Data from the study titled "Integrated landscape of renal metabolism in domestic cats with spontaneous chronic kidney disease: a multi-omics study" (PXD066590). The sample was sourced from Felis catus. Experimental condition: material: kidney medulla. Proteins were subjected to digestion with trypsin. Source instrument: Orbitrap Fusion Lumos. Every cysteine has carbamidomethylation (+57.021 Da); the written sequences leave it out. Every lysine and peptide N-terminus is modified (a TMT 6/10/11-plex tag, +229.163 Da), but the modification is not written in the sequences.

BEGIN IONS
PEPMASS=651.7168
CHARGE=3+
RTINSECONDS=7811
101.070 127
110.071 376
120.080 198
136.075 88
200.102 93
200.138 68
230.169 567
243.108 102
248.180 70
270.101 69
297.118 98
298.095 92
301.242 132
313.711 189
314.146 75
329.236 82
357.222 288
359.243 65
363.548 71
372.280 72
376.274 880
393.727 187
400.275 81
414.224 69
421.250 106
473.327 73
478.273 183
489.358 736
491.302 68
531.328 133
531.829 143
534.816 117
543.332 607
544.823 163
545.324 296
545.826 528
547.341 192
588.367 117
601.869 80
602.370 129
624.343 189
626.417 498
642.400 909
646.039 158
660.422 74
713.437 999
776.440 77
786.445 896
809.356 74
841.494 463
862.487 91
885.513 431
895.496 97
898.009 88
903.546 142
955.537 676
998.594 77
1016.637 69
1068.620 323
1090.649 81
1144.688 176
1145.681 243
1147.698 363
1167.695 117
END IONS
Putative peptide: VVDVAQNLVCHLK
How sure: almost certain, 99%
Next best: n/a
Modifications: only the fixed ones
Molecular formula: C81[13C]8H151N21[15N]2O23S
Monoisotopic mass: 1952.1283 Da
Error: +0.1 ppm
Intensity explained: 65%
Cleavages seen: 11 of 12
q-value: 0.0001
Species: Felis catus
Order not shown by the fragments: V2-D3
Peak annotations: b5 at 713.437, b4 at 642.400, y4 at 786.445, y1 at 376.274, y2 at 489.358, b7 at 955.537, b3 at 543.332, cleaved tag at 230.169, y3 at 626.417, b6 at 841.494, y5 at 885.513, immonium H at 110.071, b8 at 1068.620, y3^2+ at 313.711, y4^2+ at 393.727, precursor-17^3+ at 646.039, a1 at 301.242, immonium Q at 101.070, b9 at 1167.695, internal QN at 243.108, internal AQ at 200.102, internal CH at 298.095, b1 at 329.236, y6 at 998.594, internal AQN at 314.146, internal CH-28 at 270.101